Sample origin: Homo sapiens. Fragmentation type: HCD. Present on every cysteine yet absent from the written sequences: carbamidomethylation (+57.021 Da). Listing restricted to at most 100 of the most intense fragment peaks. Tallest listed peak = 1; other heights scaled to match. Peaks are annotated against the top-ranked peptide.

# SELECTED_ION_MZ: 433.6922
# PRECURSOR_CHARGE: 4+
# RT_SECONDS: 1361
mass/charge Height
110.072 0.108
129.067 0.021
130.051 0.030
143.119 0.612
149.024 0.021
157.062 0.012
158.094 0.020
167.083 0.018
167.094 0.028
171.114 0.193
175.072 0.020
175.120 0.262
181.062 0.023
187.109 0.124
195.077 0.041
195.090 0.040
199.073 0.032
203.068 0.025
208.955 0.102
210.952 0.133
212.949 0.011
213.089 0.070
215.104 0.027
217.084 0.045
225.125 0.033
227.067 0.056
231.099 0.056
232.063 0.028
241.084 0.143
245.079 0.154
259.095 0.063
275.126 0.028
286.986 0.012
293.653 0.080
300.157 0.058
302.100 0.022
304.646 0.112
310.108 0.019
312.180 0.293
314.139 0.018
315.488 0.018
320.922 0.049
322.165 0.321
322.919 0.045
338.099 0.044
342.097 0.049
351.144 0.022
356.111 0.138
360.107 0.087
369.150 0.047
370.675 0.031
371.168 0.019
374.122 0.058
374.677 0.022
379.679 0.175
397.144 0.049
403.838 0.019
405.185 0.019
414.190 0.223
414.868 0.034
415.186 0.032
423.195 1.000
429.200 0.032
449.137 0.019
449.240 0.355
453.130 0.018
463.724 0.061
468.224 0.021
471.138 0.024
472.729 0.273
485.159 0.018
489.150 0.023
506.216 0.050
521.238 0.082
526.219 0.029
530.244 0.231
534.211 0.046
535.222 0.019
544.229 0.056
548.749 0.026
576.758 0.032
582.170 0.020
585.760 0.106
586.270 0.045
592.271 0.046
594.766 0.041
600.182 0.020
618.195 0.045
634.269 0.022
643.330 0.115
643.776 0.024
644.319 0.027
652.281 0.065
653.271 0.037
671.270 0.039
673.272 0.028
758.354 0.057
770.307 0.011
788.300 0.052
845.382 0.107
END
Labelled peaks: 175.12 [y1 +R], 312.18 [y2 +H], 449.24 [y3 +H], 225.13 [y3 2+], 293.65 [y4 2+ +H], 322.17 [y5 2+ +G], 758.35 [y6 +D], 379.68 [y6 2+], 845.38 [y7 +S], 423.20 [y7 2+], 472.73 [y8 2+ +V], 315.49 [y8 3+], 530.24 [y9 2+ +D], 594.77 [y10 2+ +E], 652.28 [y11 2+ +D], 171.11 [b2 +GI], 300.16 [b3 +E], 429.20 [b4 +E], 544.23 [b5 +D], 673.27 [b6 +E], 788.30 [b7 +D], 158.09 [y1-NH3], 370.68 [y6-H2O 2+], 371.17 [y6-NH3 2+], 414.19 [y7-H2O 2+], 463.72 [y8-H2O 2+], 521.24 [y9-H2O 2+], 585.76 [y10-H2O 2+], 526.22 [b5-H2O], 770.31 [b14-H2O 2+], 143.12 [a2], 167.09 [int(GH-CO)], 175.07 [int(SD-CO)], 187.11 [int(VS)], 195.09 [int(GH)], 203.07 [int(SD)], 215.10 [int(DV)], 217.08 [int(ED-CO)], 227.07 [int(ED-H2O)], 231.10 [int(EE-CO)], 241.08 [int(EE-H2O)], 245.08 [int(ED)], 259.10 [int(EE)], 275.13 [int(HH)], 342.10 [int(DED-H2O)], 356.11 [int(EED-H2O)], 360.11 [int(DED)], 374.12 [int(EED)], 489.15 [int(EDED)], 110.07 [immonium H]
Candidate peptides:
1. GIEEDEDVSDGHHHR, almost certain
Theoretical neutral mass: 1730.7245 Da; Cleavages seen: 13 of 14; Protein's organism: Homo sapiens; Observed mass: 1730.740 Da; Residues whose order the peaks leave open: G1-I2